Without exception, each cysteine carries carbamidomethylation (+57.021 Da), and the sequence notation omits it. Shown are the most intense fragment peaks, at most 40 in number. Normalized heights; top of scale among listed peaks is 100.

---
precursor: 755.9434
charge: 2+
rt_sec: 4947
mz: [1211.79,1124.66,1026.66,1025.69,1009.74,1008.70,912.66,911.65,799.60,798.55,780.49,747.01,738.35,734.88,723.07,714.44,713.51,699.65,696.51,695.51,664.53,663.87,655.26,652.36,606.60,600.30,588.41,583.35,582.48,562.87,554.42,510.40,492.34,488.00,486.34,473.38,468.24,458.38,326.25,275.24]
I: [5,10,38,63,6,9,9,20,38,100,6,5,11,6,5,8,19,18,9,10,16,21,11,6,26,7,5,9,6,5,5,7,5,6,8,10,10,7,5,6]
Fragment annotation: 275.24 (y2) | 458.38 (a5) | 468.24 (b5-H2O) | 473.38 (y4) | 486.34 (b5) | 562.87 (y10^2+) | 582.48 (b6-H2O) | 583.35 (b6-NH3) | 588.41 (y5) | 600.30 (b6) | 606.60 (y11^2+) | 663.87 (y12^2+) | 695.51 (b7-H2O) | 699.65 (y13^2+) | 713.51 (b7) | 714.44 (b7 isotope) | 747.01 (prec-H2O^2+) | 780.49 (y7-H2O) | 798.55 (y7) | 799.60 (y7 isotope) | 911.65 (y8) | 912.66 (y8 isotope) | 1008.70 (y9-NH3) | 1009.74 (y9-NH3 isotope) | 1025.69 (y9) | 1026.66 (y9 isotope) | 1124.66 (y10) | 1211.79 (y11)
Best match: IADSVNLPLDVVKK
Estimated confidence: near certain, 99%
Molecular formula: C68H119N17O21 | Theoretical neutral mass: 1509.8766 Da | Precursor mass error: -2.9 ppm | Explained intensity: 84% | Cleavages seen: 10 of 13 | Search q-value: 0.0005 | Species: Homo sapiens | Measured neutral mass: 1509.872 Da | Order taken from the database: P8-L9

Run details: The origin of the sample is Homo sapiens. The sample: strain: CAL-51; material: cell lysate immunoprecipitate; health: breast carcinoma; treatment: control IgG; extract: SDS-PAGE gel band above 170 kDa. Peptides were generated by digestion with trypsin. MS used: LTQ Orbitrap Elite. MS2 resolution: low (0.5 m/z tolerance).